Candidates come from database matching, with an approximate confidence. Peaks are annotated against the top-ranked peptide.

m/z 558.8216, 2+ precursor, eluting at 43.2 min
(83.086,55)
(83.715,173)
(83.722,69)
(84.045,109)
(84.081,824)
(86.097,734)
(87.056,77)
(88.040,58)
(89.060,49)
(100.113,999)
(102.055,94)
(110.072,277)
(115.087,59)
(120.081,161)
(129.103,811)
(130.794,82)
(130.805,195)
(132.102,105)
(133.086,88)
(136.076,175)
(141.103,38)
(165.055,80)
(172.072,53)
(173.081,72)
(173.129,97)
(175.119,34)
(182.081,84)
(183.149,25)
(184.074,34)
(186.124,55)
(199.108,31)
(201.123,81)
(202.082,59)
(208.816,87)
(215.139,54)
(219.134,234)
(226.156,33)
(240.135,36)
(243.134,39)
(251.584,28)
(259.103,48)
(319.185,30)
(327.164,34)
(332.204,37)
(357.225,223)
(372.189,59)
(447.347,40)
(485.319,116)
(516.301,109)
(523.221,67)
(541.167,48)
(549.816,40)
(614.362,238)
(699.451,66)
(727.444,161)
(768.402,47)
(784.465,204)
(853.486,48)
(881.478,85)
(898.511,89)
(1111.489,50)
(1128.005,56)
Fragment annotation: 132.102 -> y1, 219.134 -> y2, 357.225 -> b3, 485.319 -> b4, 614.362 -> b5, 727.444 -> b6, 784.465 -> b7, 898.511 -> b8, 201.123 -> y2-H2O, 372.189 -> y4-H2O, 881.478 -> b8-NH3, 699.451 -> a6, 549.816 -> precursor-H2O++, 259.103 -> int(GNS), 84.045 -> immonium E-H2O, 84.081 -> immonium K-NH3, 86.097 -> immonium L/I, 87.056 -> immonium N, 102.055 -> immonium E
Suggested sequence: RTVKELGNSL, firm, 99%
Modified residues: none; Theoretical neutral mass: 1115.6299 Da; Bonds covered: 7 of 9; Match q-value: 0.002; From protein: U4/U6 small nuclear ribonucleoprotein Prp31 (PRPF31, Q8WWY3); Species: Homo sapiens; Measured neutral mass: 1115.629 Da; Residues whose order the peaks leave open: R1-V3

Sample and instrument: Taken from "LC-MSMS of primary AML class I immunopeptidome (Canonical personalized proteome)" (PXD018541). organism=Homo sapiens. Undigested sample; no protease applied. The spectra were recorded on Q Exactive HF.